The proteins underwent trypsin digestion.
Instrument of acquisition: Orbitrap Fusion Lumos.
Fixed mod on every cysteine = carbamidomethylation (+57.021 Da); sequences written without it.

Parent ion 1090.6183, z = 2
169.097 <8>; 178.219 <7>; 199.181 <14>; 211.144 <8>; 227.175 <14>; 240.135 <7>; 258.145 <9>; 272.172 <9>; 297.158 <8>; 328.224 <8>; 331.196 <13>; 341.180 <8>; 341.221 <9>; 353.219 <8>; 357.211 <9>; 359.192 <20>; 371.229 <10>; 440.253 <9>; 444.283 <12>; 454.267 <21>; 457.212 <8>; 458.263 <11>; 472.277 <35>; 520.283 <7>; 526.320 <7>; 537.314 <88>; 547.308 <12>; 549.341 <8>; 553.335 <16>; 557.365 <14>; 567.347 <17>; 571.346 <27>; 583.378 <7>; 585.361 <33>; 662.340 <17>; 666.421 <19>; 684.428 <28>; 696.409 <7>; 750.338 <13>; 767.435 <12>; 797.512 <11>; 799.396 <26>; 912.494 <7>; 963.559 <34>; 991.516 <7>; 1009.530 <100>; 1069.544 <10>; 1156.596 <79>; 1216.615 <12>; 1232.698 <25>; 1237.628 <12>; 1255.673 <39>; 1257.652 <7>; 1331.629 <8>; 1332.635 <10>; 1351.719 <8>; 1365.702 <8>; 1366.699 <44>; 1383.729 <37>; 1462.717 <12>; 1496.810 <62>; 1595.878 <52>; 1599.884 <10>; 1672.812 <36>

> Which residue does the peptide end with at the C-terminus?
K (lysine).

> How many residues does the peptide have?
20 residues long.

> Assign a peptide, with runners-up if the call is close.
LLTSGIVIQVFPLHDSEALK
Confidence: almost certain

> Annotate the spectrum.
1009.530 -> y9, 1156.596 -> y10, 1496.810 -> y13, 1595.878 -> y14, 1366.699 -> y12-NH3, 1255.673 -> y11, 1383.729 -> y12, 472.277 -> b5, 585.361 -> b6, 684.428 -> b7, 799.396 -> y7, 454.267 -> b5-H2O, 359.192 -> int LTSG, 666.421 -> b7-H2O, 567.347 -> b6-H2O, 662.340 -> y6, 557.365 -> a6, 227.175 -> b2, 199.181 -> a2, 444.283 -> a5, 547.308 -> y5, 797.512 -> b8, 341.221 -> int VIQ, 357.211 -> int SGIV, 258.145 -> int SGI, 211.144 -> int PL, 328.224 -> b3, 1365.702 -> y12-H2O, 991.516 -> y9-H2O, 240.135 -> int SGI-H2O
Looks chimeric with: KPAAGLSAAPVPTAPAAGAPLMDFGNDFVPPAPR [z=3] - 272.172 -> y2, 537.314 -> y5, 696.409 -> b8, 963.559 -> b11, 1069.544 -> y10, 1216.615 -> y11, 1232.698 -> b14, 1599.884 -> b19, 1672.812 -> y15